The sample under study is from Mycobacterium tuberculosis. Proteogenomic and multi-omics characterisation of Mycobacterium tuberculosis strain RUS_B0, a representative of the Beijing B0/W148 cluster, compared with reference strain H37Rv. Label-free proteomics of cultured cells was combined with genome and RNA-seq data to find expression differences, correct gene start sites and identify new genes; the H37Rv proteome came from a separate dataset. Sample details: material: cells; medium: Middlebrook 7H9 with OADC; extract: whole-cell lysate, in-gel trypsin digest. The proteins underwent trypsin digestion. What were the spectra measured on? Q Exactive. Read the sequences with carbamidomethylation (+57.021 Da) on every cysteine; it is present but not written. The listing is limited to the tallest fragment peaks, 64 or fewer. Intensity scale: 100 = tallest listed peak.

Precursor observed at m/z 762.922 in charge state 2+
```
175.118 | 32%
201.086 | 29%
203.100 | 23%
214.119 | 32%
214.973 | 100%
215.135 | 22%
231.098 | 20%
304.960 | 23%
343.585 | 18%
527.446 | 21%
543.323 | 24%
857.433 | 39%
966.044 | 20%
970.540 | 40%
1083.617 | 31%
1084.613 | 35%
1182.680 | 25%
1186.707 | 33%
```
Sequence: AAAEVLIDQATARPV
Est. probability: 0.99
Mods: none | Explained intensity: 44% | Bonds covered: 7 of 14 | Neutral mass: 1523.829 Da
What each peak is:
215.14 y2+
543.32 y5+
857.43 y8+
970.54 y9+
1083.62 y10+
1182.68 y11+
214.12 b3+
1084.61 y10+ M+1